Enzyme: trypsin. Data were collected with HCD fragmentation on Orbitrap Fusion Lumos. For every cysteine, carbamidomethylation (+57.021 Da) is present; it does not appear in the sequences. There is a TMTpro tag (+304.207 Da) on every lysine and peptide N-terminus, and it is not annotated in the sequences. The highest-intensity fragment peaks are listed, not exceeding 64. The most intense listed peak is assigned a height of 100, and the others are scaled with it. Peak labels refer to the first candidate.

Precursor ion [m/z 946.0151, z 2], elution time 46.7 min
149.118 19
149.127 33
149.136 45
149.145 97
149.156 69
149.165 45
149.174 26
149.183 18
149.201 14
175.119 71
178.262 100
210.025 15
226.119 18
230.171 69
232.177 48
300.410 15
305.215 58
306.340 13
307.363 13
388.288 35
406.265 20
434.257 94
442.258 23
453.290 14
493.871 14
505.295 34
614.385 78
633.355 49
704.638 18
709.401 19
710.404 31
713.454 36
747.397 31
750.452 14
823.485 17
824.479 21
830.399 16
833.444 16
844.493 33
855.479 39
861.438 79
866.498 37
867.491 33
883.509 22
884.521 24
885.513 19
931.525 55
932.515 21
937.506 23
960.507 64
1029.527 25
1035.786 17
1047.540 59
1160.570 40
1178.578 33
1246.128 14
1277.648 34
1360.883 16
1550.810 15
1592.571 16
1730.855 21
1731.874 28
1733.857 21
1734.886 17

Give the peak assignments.
cleaved tag at 305.215, a1 at 406.265, b1 at 434.257, b2 at 505.295, y2 at 614.385, b3 at 633.355, y3 at 713.454, b4 at 747.397, internal SMVK at 750.452, a5 at 833.444, y4 at 844.493, b10++ at 855.479, b5 at 861.438, y5 at 931.525, a6 at 932.515, parent-NH3++ at 937.506, b6 at 960.507, b7-H2O at 1029.527, b7 at 1047.540, b8-H2O at 1160.570, b8 at 1178.578, b9 at 1277.648

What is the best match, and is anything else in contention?
EAQNNVSMVKY - confident

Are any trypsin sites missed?
The chain stayed uncut after K10, which makes 1.

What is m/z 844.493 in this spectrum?
At m/z 844.493 the ion is y4, which denotes the last 4 residues (MVKY), charge 1+.